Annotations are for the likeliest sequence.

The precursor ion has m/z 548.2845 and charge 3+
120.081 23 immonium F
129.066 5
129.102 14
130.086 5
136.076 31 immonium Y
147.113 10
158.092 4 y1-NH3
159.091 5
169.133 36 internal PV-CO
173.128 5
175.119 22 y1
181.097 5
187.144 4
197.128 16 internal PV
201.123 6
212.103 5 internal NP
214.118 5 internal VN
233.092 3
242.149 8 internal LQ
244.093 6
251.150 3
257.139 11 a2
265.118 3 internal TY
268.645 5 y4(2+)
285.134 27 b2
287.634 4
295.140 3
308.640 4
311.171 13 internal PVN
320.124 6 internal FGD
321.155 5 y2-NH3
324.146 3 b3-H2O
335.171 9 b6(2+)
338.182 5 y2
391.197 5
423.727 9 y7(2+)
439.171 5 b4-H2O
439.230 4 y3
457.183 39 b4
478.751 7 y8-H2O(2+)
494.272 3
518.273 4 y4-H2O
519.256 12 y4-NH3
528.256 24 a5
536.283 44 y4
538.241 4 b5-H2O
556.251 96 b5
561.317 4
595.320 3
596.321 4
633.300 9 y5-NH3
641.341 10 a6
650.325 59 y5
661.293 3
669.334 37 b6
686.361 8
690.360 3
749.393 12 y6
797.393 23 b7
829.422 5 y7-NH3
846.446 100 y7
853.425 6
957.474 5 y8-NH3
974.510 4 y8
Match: HFGDVLQPVNPTYR
Posterior probability: 0.99
Runners-up: n/a
Mods: none; Formula: C75H111N21O21; Error: +3.2 ppm; Matched intensity: 86%; Bond coverage: 11 of 13; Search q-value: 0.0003

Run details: Proteolytic enzyme: trypsin. For these measurements the instrument was Q Exactive and fragmentation was done by HCD.